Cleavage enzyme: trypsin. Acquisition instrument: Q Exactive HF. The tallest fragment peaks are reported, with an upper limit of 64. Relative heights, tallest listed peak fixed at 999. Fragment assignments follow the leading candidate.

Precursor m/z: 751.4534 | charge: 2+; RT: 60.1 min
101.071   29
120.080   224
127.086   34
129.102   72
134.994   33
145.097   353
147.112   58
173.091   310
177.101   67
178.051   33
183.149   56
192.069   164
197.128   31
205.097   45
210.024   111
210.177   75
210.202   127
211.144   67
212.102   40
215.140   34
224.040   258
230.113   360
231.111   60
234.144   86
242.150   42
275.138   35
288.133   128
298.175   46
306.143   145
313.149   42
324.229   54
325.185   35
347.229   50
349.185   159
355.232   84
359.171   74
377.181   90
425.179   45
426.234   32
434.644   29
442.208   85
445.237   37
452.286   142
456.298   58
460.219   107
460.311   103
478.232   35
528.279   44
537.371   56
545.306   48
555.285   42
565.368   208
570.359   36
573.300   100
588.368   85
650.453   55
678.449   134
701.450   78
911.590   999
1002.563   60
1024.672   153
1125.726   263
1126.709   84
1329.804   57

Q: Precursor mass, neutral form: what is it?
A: Neutral mass = 2 × (m/z − 1.00728) = 1500.892 Da.

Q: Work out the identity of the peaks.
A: immonium Q 101.07 | immonium F 120.08 | y1-H2O 129.10 | a2 145.10 | y1 147.11 | b2 173.09 | GF-CO internal 177.10 | LP-CO internal 183.15 | TL-H2O internal 197.13 | GF internal 205.10 | LP internal 211.14 | b3-H2O 212.10 | TL internal 215.14 | b3 230.11 | y2 234.14 | LQ internal 242.15 | GFT-H2O internal 288.13 | GFT internal 306.14 | LPL internal 324.23 | y3 347.23 | a4 349.19 | LLQ internal 355.23 | b4-H2O 359.17 | b4 377.18 | PLLQ internal 452.29 | y8 2+ 456.30 | b5-H2O 460.22 | y4 460.31 | b5 478.23 | PLLQL internal 565.37 | y5-H2O 570.36 | b6-H2O 573.30 | y5 588.37 | PLLQLL internal 678.45 | y6 701.45 | y8 911.59 | y9 1024.67 | y10 1125.73 | y12 1329.80

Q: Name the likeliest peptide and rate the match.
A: TAGFTLPLLQLLSK
ID confidence: 99%

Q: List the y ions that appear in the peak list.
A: y1, y2, y3, y4, y5, y6, y8, y9, y10 and y12.

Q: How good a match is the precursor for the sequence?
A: The theoretical m/z is 751.4531, which gives an error of +0.5 ppm.